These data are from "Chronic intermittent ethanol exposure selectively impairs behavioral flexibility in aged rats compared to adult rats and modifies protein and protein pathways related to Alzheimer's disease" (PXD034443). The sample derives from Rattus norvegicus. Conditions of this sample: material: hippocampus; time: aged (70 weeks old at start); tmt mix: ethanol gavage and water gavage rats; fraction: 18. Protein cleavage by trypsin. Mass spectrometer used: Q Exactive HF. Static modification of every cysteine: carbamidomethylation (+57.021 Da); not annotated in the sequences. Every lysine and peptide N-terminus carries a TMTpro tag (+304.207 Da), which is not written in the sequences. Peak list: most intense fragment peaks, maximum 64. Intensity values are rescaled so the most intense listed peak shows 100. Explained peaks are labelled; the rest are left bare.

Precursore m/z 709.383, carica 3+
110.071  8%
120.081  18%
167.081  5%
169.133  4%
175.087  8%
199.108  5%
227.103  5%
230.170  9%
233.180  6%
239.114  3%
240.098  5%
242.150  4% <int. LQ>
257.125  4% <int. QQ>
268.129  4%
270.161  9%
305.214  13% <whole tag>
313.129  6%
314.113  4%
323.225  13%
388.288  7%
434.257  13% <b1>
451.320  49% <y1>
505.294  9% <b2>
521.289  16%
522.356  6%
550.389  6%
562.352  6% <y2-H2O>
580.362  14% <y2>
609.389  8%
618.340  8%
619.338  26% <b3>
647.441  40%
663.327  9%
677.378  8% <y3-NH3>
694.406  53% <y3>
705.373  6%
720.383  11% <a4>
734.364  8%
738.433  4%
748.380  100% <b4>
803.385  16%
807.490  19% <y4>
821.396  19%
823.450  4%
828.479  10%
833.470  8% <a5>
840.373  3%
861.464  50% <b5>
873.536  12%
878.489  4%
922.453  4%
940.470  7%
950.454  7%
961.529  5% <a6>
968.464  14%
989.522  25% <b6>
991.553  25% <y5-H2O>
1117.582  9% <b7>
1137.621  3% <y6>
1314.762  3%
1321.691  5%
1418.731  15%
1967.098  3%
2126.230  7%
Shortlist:
#1 EANELQQW[+15.9949]INEK	probable, 90%
Modifications: oxidation on W8
Matched intensity: 55%
Bond coverage: 11 of 11
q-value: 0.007
Precursor neutral mass: 2125.127 Da
Residues the ladder does not order: none